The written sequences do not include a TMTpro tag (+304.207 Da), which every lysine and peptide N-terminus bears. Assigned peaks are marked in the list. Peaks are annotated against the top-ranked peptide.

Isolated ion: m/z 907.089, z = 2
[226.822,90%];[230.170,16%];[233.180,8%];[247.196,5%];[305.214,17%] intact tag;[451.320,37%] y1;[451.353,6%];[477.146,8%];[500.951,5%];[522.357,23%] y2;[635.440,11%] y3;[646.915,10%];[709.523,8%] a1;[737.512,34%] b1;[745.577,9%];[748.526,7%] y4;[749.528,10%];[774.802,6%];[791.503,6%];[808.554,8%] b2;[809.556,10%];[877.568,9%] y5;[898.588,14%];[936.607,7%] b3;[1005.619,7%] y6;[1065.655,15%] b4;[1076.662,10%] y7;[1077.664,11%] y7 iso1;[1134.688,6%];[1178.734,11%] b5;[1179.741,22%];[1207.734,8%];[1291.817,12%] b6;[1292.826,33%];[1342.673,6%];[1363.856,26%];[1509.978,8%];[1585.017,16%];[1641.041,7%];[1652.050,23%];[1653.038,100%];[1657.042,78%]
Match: KAQELLAK - 99%
Modifications: only the fixed ones
Chemical formula: C64[13C]21H148N14[15N]6O21
Intensity explained: 30%
Cleavages seen: 7 of 7
Protein: ABC-type Dipeptide transport protein, periplasmic (dppA, Q6MQU9)
Measured neutral mass: 1812.163 Da
Order not shown by the fragments: none

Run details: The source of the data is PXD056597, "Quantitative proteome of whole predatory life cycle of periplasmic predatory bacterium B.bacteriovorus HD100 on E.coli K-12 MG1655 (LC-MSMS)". Organism(s): Bdellovibrio bacteriovorus HD100. The peptides come from proteins digested with trypsin. Instrument | Orbitrap Fusion Lumos.